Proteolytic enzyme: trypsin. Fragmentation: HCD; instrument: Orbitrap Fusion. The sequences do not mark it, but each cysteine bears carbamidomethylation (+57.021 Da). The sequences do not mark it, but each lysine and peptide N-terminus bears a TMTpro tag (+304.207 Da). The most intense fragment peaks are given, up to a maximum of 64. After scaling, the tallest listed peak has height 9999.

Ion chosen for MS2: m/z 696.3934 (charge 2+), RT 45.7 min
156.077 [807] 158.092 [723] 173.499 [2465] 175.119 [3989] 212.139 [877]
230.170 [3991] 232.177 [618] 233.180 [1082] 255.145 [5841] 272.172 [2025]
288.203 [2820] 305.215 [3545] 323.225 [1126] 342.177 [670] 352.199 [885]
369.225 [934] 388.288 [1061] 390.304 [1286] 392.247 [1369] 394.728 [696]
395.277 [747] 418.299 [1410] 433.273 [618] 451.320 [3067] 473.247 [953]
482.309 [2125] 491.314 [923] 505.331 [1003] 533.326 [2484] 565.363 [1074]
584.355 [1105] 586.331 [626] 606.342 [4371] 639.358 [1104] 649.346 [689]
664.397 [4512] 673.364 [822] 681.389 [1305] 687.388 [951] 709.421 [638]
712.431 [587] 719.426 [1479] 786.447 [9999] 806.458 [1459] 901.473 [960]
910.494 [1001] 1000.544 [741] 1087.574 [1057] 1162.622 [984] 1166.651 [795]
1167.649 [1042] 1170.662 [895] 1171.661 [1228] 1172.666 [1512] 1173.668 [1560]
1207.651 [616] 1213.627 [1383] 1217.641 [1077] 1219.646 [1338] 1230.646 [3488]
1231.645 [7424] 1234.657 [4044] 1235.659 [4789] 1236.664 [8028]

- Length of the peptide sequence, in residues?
  A total of 11 residues.

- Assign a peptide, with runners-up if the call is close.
  1. SVDISLGGSPR (confidence 99%)

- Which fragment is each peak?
  m/z 175.119: y1 +R
m/z 272.172: y2 +P
m/z 473.247: y5 +GGS
m/z 586.331: y6 +L
m/z 673.364: y7 +S
m/z 786.447: y8 +I
m/z 901.473: y9 +D
m/z 1000.544: y10 +V
m/z 392.247: b1 +S
m/z 491.314: b2 +V
m/z 606.342: b3 +D
m/z 719.426: b4 +I
m/z 806.458: b5 +S
m/z 158.092: y1-NH3
m/z 255.145: y2-NH3
m/z 342.177: y3-NH3
m/z 687.388: precursor-H2O²⁺
m/z 305.215: whole tag

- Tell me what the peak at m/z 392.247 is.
  What appears at m/z 392.247 is b1, namely the first residue (S), charge 1+.

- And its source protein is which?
  Pleckstrin homology domain containing A7 (Plekha7, A0A8I6A1V7), residues 553 to 563.

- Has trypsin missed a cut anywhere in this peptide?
  Missed cleavages: none.

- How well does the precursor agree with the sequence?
  Theoretical m/z 696.3943; mass error -1.3 ppm.